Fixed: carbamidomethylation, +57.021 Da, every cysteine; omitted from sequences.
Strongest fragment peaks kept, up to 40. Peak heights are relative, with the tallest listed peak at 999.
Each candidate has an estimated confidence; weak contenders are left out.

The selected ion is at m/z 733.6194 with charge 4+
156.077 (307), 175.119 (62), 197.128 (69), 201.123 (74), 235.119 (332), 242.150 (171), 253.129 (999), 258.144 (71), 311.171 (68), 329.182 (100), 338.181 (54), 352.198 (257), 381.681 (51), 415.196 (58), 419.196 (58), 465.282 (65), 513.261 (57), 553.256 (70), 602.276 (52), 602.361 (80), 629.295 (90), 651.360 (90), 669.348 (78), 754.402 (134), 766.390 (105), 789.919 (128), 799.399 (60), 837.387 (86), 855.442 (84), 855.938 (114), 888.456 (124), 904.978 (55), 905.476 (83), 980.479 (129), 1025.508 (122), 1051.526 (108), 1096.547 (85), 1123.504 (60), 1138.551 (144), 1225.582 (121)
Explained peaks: 175.119 -> y1, 242.150 -> int(AGI), 258.144 -> int(SAV), 338.181 -> b3, 381.681 -> b9-H2O^2, 419.196 -> b10^2, 513.261 -> y10^2, 553.256 -> b14-H2O^2, 602.361 -> y6, 669.348 -> y14^2, 754.402 -> y16^2, 789.919 -> y17^2, 837.387 -> b10, 855.442 -> y18^2, 855.938 -> y18^2 M+1, 888.456 -> y9, 904.978 -> y19^2, 905.476 -> y19^2 M+1, 1025.508 -> y10, 1096.547 -> y11, 1123.504 -> b14
Proposed peptide: HISPGGSSGGAGSAVMAGIGALAHGNDIGGSLR (90%)
Monoisotopic mass: 2930.4417 Da; Error: +2.3 ppm; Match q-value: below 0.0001; Taxon: Ruegeria pomeroyi; Observed mass: 2930.448 Da

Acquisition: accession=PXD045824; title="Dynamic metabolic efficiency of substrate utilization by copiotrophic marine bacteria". Species in the dataset: Alteromonas macleodii and Ruegeria pomeroyi DSS-3. The sample: strain: DSS-3; material: cells; medium: acetate. The sample was digested using trypsin. Spectra were acquired on Orbitrap Fusion.